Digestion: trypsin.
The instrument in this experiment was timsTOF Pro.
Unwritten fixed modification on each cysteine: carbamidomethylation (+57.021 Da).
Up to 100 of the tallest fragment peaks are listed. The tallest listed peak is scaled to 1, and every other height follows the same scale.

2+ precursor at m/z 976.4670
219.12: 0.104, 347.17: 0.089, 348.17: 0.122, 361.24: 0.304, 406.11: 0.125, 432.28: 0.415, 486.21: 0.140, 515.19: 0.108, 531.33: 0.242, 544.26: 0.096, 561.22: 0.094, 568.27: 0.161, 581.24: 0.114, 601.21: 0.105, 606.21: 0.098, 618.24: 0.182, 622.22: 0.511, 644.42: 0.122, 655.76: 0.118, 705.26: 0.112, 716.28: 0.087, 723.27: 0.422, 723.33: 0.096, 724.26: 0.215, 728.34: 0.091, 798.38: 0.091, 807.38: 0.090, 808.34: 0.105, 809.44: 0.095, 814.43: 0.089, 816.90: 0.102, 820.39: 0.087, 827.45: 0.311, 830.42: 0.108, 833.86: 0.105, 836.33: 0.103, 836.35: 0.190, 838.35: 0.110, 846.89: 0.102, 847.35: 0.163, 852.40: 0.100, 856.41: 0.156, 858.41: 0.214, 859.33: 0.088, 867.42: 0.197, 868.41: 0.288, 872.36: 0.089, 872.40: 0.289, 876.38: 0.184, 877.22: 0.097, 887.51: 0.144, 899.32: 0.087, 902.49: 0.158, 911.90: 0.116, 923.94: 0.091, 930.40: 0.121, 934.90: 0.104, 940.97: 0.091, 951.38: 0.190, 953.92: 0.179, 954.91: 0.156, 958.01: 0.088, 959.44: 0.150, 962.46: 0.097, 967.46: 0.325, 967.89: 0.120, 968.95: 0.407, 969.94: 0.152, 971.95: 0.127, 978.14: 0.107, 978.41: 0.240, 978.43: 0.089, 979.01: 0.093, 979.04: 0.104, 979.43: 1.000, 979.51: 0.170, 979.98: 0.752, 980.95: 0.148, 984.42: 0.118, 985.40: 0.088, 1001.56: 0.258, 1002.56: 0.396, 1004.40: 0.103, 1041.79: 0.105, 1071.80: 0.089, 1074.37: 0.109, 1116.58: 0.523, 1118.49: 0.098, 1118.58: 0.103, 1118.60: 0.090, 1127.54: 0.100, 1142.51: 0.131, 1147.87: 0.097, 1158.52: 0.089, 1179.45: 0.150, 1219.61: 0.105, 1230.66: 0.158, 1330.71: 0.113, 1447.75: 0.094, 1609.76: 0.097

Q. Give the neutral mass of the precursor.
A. Mass (neutral) 1950.919 Da, computed as (m/z − 1.00728) × 2.

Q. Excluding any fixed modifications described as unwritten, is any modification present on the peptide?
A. No modifications to list.

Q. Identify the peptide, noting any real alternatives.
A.
- AFQCDTLDNNEIVATIK | 0.99

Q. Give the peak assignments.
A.
mz,ion
219.12,b2
347.17,b3
361.24,y3
432.28,y4
622.22,b5
644.42,y6
705.26,b6-H2O
723.27,b6
836.35,b7
858.41,y15-H2O^2+
867.42,y15^2+
887.51,y8
940.97,y16^2+
951.38,b8
967.46,precursor-H2O^2+
1001.56,y9
1116.58,y10
1179.45,b10
1330.71,y12